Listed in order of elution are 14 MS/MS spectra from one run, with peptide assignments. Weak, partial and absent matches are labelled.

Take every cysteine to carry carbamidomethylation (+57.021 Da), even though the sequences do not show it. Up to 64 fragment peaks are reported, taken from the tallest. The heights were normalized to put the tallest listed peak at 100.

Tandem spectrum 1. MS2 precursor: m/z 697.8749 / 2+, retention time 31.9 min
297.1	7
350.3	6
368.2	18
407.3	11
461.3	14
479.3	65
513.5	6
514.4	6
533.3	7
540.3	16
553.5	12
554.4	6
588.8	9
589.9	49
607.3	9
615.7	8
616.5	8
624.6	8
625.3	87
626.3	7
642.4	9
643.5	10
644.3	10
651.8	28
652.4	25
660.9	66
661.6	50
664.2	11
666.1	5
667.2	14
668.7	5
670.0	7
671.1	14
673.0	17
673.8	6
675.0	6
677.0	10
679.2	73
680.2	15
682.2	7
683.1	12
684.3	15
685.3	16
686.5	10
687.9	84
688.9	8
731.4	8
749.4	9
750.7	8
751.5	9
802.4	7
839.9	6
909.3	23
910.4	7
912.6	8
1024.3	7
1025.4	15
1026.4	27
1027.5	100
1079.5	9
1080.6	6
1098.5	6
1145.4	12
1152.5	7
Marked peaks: {"731.4": "y7", "802.4": "y8", "1027.5": "y11", "1098.5": "y12", "297.1": "b4", "368.2": "b5", "664.2": "b9", "751.5": "b10", "1145.4": "b14", "1152.5": "y13-NH3", "350.3": "b5-H2O"}
Rank 1: GPAAAPGAASPPAEPK[+6.0201]
Probability correct: 0.45
Other contenders: something unlisted 0.55
Neutral mass: 1393.735 Da

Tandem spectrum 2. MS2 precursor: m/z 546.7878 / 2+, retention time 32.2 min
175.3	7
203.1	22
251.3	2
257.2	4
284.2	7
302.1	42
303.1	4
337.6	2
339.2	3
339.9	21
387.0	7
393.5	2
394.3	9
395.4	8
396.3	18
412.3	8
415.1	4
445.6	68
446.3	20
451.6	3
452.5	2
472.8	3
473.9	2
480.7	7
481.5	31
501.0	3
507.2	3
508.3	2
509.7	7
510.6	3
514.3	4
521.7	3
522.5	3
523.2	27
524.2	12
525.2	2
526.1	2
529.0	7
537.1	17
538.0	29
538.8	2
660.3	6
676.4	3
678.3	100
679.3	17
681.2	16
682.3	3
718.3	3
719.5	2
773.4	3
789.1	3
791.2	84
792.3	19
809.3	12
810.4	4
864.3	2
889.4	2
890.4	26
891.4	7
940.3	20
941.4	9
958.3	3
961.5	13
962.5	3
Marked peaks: {"412.3": "y3", "678.3": "y5", "339.9": "y5^2", "791.2": "y6", "890.4": "y7", "445.6": "y7^2", "961.5": "y8", "481.5": "y8^2", "203.1": "b2", "302.1": "b3", "415.1": "b4", "681.2": "b6", "809.3": "b7", "940.3": "b8", "523.2": "y4-H2O", "660.3": "y5-H2O", "773.4": "y6-H2O", "396.3": "y6^2 or b7-H2O^2", "538.0": "precursor-H2O^2", "524.2": "y4-H2O 13C", "679.3": "y5 13C", "682.3": "b6 13C", "810.4": "b7 13C", "891.4": "y7 13C", "941.4": "b8 13C", "962.5": "y8 13C"}
Rank 1: MAVLHEQMK[+6.0201]
Probability correct: 0.99
Calculated monoisotopic mass: 1091.5563 Da; Bond coverage: 7 of 8; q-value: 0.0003; Neutral mass: 1091.561 Da; Residues whose order the peaks leave open: H5-E6

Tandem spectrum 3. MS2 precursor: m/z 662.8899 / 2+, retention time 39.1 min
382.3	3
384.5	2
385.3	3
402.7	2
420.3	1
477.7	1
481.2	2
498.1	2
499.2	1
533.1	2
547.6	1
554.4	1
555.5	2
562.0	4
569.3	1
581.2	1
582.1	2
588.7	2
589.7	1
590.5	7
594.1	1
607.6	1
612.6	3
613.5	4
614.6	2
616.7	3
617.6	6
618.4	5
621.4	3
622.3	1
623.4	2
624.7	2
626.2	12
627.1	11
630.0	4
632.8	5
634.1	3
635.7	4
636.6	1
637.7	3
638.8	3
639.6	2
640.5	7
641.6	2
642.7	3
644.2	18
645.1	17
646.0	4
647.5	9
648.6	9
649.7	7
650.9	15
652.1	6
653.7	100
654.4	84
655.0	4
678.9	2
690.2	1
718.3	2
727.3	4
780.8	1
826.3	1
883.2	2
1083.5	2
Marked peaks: {"590.5": "y6", "481.2": "b4-H2O", "653.7": "precursor-H2O^2"}
Rank 1: QLEQVHAVIGPK[+6.0201]
Probability correct: 0.40
Other contenders: something unlisted 0.60
Neutral mass: 1323.765 Da

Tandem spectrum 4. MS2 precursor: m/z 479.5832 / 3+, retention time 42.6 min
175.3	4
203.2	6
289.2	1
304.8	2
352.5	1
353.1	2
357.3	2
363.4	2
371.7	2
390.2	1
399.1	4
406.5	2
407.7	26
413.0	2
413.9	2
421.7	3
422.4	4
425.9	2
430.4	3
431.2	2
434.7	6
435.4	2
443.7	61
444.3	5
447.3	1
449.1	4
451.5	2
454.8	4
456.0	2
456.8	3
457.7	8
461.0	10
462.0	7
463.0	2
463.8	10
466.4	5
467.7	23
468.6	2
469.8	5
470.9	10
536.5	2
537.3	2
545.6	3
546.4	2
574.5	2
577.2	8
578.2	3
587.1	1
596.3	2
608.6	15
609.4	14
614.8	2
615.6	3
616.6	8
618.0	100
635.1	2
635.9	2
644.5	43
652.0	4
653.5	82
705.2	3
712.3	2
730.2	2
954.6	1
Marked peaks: {"577.2": "y5", "618.0": "y11^2", "653.5": "y12^2", "203.2": "b2", "644.5": "y12-H2O^2", "578.2": "y5 13C"}
Rank 1: MASGHTFQPDLVK[+6.0201]
Probability correct: 0.95
Calculated monoisotopic mass: 1435.7225 Da; Bond coverage: 3 of 12; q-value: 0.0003; Neutral mass: 1435.728 Da; Residues whose order the peaks leave open: S3-Q8, P9-K13

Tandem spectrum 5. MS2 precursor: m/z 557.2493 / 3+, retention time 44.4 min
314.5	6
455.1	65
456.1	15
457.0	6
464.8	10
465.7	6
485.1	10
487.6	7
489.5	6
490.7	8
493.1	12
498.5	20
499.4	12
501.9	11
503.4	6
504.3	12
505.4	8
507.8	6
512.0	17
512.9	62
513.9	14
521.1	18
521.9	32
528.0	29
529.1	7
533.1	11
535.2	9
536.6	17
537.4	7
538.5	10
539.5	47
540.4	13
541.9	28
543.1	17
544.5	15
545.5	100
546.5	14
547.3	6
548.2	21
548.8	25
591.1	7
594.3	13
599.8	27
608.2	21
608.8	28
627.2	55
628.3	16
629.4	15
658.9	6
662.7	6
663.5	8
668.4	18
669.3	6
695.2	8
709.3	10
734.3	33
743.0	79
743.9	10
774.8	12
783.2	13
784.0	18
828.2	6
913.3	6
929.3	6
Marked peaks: -
Rank 1: no reliable match
Neutral mass: 1668.726 Da

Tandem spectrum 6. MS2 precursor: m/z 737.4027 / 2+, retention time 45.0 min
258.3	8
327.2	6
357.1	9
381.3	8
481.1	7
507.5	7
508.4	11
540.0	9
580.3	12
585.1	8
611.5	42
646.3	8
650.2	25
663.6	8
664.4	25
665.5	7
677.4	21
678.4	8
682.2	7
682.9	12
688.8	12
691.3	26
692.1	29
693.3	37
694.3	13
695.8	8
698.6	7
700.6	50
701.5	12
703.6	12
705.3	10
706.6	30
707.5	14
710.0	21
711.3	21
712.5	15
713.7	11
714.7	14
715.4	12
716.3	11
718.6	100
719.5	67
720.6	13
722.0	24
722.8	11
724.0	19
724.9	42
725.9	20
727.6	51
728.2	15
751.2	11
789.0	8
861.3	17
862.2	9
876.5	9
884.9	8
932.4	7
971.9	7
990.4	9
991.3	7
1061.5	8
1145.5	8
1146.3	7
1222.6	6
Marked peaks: {"327.2": "y3", "540.0": "y5", "677.4": "y6", "861.3": "y8", "990.4": "y9", "1061.5": "y10", "585.1": "a5", "728.2": "precursor-H2O^2", "678.4": "y6 13C", "862.2": "y8 13C", "991.3": "y9 13C"}
Rank 1: SYR[+6.0201]AEIAHNVSSK[+6.0201]
Probability correct: 0.30
Other contenders: something unlisted 0.70
Neutral mass: 1472.791 Da

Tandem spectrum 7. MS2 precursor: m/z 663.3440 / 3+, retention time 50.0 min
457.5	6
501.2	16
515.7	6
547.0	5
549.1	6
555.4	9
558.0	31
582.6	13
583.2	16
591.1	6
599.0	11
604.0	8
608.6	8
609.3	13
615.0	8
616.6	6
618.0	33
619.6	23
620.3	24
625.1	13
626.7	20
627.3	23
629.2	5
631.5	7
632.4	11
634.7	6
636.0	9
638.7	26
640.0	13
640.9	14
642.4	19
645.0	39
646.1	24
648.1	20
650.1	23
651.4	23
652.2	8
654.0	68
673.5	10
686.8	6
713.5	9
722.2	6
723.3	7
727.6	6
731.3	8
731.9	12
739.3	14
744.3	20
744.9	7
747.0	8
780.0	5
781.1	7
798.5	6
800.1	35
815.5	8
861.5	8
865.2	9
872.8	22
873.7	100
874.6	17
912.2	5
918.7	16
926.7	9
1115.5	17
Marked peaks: {"501.2": "y4", "1115.5": "y9", "558.0": "y9^2", "731.9": "y12^2", "800.1": "y13^2", "873.7": "y14^2", "583.2": "y14^3", "739.3": "b6", "686.8": "b11^2", "744.3": "b12^2", "780.0": "b13^2", "861.5": "b14^2", "918.7": "b15^2"}
Rank 1: LQFHNVK[+6.0201]PECLDAYNK[+6.0201]
Probability correct: 0.99
Calculated monoisotopic mass: 1987.0024 Da; Bond coverage: 10 of 15; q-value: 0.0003; Neutral mass: 1987.010 Da; Residues whose order the peaks leave open: L1-Q2, N5-V6, P8-L11

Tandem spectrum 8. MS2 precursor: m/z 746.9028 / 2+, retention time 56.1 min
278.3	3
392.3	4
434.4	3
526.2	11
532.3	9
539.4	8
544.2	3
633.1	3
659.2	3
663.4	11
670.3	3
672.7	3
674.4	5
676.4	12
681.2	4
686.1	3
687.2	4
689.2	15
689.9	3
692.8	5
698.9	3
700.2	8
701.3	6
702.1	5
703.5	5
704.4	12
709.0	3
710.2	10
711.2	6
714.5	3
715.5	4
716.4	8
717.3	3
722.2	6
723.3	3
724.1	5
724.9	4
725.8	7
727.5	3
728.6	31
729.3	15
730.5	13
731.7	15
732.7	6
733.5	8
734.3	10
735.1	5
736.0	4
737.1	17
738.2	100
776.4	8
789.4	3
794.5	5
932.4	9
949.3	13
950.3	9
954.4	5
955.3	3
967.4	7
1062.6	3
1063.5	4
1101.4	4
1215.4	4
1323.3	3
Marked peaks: {"526.2": "y4", "663.4": "y5", "776.4": "y6", "932.4": "y8", "1063.5": "y9", "532.3": "y9^2", "967.4": "b9", "544.2": "b5-NH3", "700.2": "b7-NH3", "949.3": "b9-H2O", "689.2": "a7", "738.2": "precursor-H2O^2"}
Rank 1: QVSDMGVIHPLYK[+6.0201]
Probability correct: 0.99
Calculated monoisotopic mass: 1491.7851 Da; Bond coverage: 5 of 12; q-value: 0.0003; Neutral mass: 1491.791 Da; Residues whose order the peaks leave open: Q1-D4, G6-V7, P10-K13

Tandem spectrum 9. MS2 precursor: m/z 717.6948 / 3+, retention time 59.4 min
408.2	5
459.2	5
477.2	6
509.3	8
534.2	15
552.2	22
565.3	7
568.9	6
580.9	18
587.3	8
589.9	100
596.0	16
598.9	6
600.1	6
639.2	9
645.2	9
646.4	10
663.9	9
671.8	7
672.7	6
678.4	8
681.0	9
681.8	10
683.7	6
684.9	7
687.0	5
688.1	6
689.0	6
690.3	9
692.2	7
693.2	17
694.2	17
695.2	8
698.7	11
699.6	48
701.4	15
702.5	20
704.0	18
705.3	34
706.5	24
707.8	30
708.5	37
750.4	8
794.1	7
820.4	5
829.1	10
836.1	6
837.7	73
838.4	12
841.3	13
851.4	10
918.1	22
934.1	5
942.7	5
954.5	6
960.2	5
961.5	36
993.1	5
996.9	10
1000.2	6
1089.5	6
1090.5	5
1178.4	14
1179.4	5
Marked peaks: {"565.3": "y5", "678.4": "y6", "841.3": "y7", "954.5": "y8", "837.7": "y16^2", "918.1": "y17^2", "961.5": "y18^2", "996.9": "y19^2", "477.2": "b5", "794.1": "b16^2", "1000.2": "b20^2", "708.5": "y13-H2O^2", "459.2": "b5-H2O", "690.3": "a8", "829.1": "y16-H2O^2 or b17^2"}
Rank 1: TGASCPSGGHVADIYLANINK[+6.0201]
Probability correct: 0.99
Calculated monoisotopic mass: 2150.0522 Da; Bond coverage: 9 of 20; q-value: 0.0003; Neutral mass: 2150.063 Da; Residues whose order the peaks leave open: T1-G2, P6-D13, A17-N20

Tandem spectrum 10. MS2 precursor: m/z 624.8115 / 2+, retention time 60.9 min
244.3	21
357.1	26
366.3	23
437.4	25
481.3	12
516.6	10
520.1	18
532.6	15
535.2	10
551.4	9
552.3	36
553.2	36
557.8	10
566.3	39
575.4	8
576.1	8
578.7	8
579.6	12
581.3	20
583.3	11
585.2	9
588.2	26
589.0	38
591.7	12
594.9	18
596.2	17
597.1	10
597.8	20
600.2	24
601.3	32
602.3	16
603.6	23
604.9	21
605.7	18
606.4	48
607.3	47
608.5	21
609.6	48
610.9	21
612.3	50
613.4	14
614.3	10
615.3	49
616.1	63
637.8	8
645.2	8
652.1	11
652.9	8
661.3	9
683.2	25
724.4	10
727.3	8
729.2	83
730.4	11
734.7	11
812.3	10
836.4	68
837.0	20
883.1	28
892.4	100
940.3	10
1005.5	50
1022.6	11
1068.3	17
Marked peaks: {"366.3": "y3", "437.4": "y4", "566.3": "y5", "729.2": "y6", "892.4": "y7", "1005.5": "y8", "244.3": "b2", "357.1": "b3", "520.1": "b4", "683.2": "b5", "812.3": "b6", "940.3": "b8", "1068.3": "b9", "616.1": "precursor-H2O^2", "730.4": "y6 13C"}
Rank 1: GWLYYEAGQR[+6.0201]
Probability correct: 0.99
Calculated monoisotopic mass: 1247.6031 Da; Bond coverage: 8 of 9; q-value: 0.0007; Neutral mass: 1247.608 Da; Residues whose order the peaks leave open: G1-W2

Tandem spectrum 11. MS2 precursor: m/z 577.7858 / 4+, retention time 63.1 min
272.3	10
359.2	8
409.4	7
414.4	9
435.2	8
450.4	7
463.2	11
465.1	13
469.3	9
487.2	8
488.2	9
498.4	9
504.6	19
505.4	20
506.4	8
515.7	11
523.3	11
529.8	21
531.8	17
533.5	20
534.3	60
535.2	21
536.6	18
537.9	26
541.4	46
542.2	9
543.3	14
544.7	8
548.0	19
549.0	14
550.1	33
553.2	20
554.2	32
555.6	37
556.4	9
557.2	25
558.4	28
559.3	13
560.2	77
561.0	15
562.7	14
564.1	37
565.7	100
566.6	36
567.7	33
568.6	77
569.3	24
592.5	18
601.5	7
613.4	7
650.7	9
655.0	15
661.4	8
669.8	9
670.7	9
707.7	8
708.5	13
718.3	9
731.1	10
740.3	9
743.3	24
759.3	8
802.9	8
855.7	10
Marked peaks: -
Rank 1: unidentified
Neutral mass: 2307.114 Da

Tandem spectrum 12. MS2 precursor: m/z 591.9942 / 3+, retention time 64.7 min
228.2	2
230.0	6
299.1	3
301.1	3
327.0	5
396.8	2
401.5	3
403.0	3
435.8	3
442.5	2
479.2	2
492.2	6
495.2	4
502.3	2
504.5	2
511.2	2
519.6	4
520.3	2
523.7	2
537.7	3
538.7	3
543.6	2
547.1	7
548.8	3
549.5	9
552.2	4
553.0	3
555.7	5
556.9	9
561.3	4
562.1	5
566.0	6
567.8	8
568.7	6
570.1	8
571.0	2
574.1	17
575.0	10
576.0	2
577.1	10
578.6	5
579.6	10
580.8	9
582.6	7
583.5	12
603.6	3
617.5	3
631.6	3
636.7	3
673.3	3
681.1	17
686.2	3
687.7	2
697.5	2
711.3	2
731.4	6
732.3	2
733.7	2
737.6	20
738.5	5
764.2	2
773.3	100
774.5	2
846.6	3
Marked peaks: {"617.5": "y5", "681.1": "y11^2", "737.6": "y12^2", "773.3": "y13^2", "230.0": "b2", "301.1": "b3", "673.3": "b6", "579.6": "b10^2"}
Rank 1: TQAIVCQQLDLTHLK[+6.0201]
Probability correct: 0.99
Calculated monoisotopic mass: 1772.9550 Da; Bond coverage: 5 of 14; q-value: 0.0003; Neutral mass: 1772.961 Da; Residues whose order the peaks leave open: T1-Q2, V5-C6, Q7-D10, L11-K15

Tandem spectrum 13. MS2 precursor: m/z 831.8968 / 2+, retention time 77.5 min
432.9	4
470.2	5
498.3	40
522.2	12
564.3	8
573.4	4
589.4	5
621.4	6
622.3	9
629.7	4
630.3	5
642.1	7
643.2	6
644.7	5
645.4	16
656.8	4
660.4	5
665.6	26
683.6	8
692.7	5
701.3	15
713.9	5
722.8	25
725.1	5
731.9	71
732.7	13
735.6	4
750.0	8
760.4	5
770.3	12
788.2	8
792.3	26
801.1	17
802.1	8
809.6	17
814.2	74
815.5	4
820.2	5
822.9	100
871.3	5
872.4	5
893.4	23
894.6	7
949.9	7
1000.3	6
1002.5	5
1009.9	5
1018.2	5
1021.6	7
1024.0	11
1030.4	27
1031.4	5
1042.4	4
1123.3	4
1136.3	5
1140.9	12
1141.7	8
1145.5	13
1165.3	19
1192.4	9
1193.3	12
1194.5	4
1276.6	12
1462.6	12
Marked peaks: {"498.3": "y4", "645.4": "y5", "792.3": "y6", "893.4": "y7", "1030.4": "y8", "1145.5": "y9", "573.4": "y9^2", "1276.6": "y10", "1462.6": "y11", "731.9": "y11^2", "770.3": "b6", "871.3": "b7", "1165.3": "b9", "722.8": "y11-H2O^2", "1000.3": "b8-H2O", "822.9": "precursor-H2O^2", "1031.4": "y8 13C"}
Rank 1: TVWMDHTFFPGYR[+6.0201]
Probability correct: 0.99
Calculated monoisotopic mass: 1661.7756 Da; Bond coverage: 8 of 12; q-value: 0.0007; Neutral mass: 1661.779 Da; Residues whose order the peaks leave open: T1-V2, P10-R13

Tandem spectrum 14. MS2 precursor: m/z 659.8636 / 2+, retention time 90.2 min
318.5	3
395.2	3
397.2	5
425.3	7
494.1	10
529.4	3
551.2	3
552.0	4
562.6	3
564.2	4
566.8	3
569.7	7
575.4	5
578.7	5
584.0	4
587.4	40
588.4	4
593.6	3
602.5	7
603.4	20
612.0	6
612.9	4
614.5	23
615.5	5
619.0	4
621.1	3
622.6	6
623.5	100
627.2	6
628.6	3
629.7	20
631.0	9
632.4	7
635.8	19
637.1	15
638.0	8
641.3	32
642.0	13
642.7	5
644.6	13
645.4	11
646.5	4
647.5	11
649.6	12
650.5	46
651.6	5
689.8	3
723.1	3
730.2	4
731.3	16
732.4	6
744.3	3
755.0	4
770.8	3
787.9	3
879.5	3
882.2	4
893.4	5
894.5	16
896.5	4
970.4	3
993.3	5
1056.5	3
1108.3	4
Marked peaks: {"575.4": "y4", "731.3": "y6", "894.5": "y7", "603.4": "y10^2", "425.3": "b4", "744.3": "b7", "397.2": "a4", "650.5": "precursor-H2O^2", "732.4": "y6 13C"}
Rank 1: LPDVYGVFQFK[+6.0201]
Probability correct: 0.99
Calculated monoisotopic mass: 1317.7065 Da; Bond coverage: 4 of 10; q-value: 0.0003; Neutral mass: 1317.713 Da; Residues whose order the peaks leave open: P2-V4, G6-V7, F8-K11

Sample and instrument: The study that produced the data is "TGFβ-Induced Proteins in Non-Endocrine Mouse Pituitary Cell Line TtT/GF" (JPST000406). Species of origin: Mus musculus. The study asks which proteins are induced by TGFβ in the mouse pituitary cell line TtT/GF, which has folliculostellate and pericyte-like properties. SILAC was used: vehicle-treated cells in light medium were mixed with heavy-labelled cells treated with TGFβ or with the TGFβ receptor I inhibitor SB431542, in three experiments, with fractionated samples measured twice. Sample details: strain: TtT/GF; material: cultured cells; silac mix: vehicle (light) and SB431542 TGFβ receptor I inhibitor (heavy); fraction: fraction 14. The peptides come from proteins digested with trypsin. Instrument | LTQ Orbitrap. MS2 resolution: low (0.5 m/z tolerance).